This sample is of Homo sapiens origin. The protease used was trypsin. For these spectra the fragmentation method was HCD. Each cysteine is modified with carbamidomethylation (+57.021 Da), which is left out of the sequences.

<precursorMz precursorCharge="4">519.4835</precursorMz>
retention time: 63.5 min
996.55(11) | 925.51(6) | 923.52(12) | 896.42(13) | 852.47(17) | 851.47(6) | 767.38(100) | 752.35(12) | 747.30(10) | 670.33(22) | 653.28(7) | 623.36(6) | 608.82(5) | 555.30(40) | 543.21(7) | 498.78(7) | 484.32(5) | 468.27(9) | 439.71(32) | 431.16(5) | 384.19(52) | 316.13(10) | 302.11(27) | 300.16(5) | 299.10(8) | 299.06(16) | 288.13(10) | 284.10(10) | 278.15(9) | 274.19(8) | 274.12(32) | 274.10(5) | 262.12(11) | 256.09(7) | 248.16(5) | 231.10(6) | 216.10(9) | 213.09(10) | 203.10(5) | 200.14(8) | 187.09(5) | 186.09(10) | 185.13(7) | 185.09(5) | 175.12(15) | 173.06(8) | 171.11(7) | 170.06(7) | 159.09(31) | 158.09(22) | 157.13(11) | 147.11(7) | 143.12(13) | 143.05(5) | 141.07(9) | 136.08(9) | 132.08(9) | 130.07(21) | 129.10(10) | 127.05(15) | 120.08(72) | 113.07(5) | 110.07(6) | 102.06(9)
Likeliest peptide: GDTEGTFGLDWEPDSGHVR
Estimated confidence: 0.99
Modifications: none
Monoisotopic mass: 2073.9028 Da
Matched intensity: 67%
Precursor neutral mass: 2073.905 Da
Order taken from the database: G1-D2, E4-W11, G16-H17
Annotated peaks:
767.38  y7
120.08  F immonium
384.19  y7²⁺
555.30  y5
274.12  int(DW-CO)
439.71  y8-H2O²⁺
159.09  W immonium
302.11  int(DW)
158.09  y1-NH3
670.33  y6
175.12  y1
143.12  int(GL-CO)
896.42  y8
316.13  int(WE)
747.30  b8-H2O
213.09  int(PD)
288.13  int(WE-CO)
278.15  y5²⁺
468.27  y4
102.06  E immonium
274.19  y2
173.06  b2
543.21  b6-H2O
171.11  int(GL)
256.09  b3-H2O
231.10  int(TE)
110.07  H immonium
203.10  int(TE-CO)
185.09  int(PD-CO)
431.16  int(DWE)
274.10  b3